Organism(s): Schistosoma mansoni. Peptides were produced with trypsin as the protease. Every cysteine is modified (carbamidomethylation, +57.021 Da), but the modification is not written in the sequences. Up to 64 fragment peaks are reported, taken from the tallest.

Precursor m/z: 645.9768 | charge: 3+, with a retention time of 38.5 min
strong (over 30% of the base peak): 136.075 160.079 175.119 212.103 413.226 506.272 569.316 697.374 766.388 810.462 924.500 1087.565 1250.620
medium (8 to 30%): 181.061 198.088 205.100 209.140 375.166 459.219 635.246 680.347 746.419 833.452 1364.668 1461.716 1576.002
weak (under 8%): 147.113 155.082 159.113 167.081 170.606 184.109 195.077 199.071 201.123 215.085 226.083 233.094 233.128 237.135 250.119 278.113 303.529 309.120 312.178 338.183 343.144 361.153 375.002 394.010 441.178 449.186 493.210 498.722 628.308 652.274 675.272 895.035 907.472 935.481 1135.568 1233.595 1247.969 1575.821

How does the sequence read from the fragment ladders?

The neutral mass of the precursor (m/z 645.9768, 3+) is 1934.909 Da.

y series, reading in from the C-terminus, initial value water plus a proton (19.018):
y1 175.119: +156.101 = R
y2 312.178: +137.059 = H
y3 413.226: +101.048 = T
y? 569.316: +156.090 = possibly R, or G + V
y? 697.374: +128.058 = Q
y? 810.462: +113.088 = L/I
y? 924.500: +114.038 = N
y? 1087.565: +163.065 = Y
y? 1250.620: +163.055 = Y
y? 1364.668: +114.048 = N
y? 1461.716: +97.048 = P
Remaining mass between the last y ion and MH+: 474.20 = an unread stretch

Beginning at a proton (1.007), read the b ions from the N-terminus:
b2 233.094: +232.087 = possibly M + T
b3 361.153: +128.059 = Q

Between the cleavages of b 361.153 and y 1461.716, by the precursor mass: 114.05 = N

These steps get as far as <gap 232.087>QNPNYYNLQ<gap 156.090>THR, leaving the gaps open. L stands for leucine or isoleucine, which have the same mass.

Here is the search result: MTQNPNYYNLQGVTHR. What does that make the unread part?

232.087 Da is MT, whose residues add up to 232.088.
156.090 Da is GV, whose residues add up to 156.090.
Whole peptide: calculated 1934.906 Da, measured 1934.909.

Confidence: 0.99
Identified fragments: y1+ +R (175.119); y2+ +H (312.178); y3+ +T (413.226); y5+ +GV (569.316); y6+ +Q (697.374); y7+ +L (810.462); y8+ +N (924.500); y9+ +Y (1087.565); y10+ +Y (1250.620); y11+ +N (1364.668); y12+ +P (1461.716); b2+ +MT (233.094); b3+ +Q (361.153); y6-NH3+ (680.347); y8-NH3+ (907.472); y10-NH3+ (1233.595); b2-H2O+ (215.085); b3-H2O+ (343.144); a2+ (205.100); int(NP-CO) (184.109); int(VT) (201.123); int(NP) (212.103); int(NY-CO) (250.119); int(NY) (278.113); int(VTH) (338.183); int(PNY) (375.166); int(NYY) (441.178); int(PNYYN) (652.274); imm. Y (136.075)